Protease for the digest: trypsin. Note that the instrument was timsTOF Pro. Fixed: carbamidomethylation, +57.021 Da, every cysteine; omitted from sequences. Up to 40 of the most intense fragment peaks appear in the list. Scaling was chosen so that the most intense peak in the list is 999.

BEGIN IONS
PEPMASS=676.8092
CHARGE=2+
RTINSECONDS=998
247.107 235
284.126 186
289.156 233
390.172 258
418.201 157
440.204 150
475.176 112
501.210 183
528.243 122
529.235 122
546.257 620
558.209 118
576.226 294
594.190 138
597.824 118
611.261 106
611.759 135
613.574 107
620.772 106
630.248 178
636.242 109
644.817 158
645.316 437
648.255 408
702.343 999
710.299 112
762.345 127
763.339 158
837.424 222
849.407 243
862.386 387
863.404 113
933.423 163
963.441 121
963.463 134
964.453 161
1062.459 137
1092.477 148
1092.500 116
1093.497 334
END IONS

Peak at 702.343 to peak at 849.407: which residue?
For a gap of 147.064, the match is phenylalanine (F), with residue mass 147.068.

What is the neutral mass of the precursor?
1351.604 Da, where the mass equals 2 times (m/z − 1.00728).

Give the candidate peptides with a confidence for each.
LM(ox)ENFGVQENR
Chance of being right: 0.99
Close rivals: -

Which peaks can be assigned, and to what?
{"289.156": "y2", "390.172": "b3", "418.201": "y3", "528.243": "y4-H2O", "529.235": "y4-NH3", "546.257": "y4", "611.261": "y10-H2O²⁺", "611.759": "y10-NH3²⁺", "645.316": "y5", "702.343": "y6", "849.407": "y7", "963.463": "y8", "1092.500": "y9"}

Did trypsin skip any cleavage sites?
Missed cleavages: none.

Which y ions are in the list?
y2, y3, y4, y5, y6, y7, y8 and y9.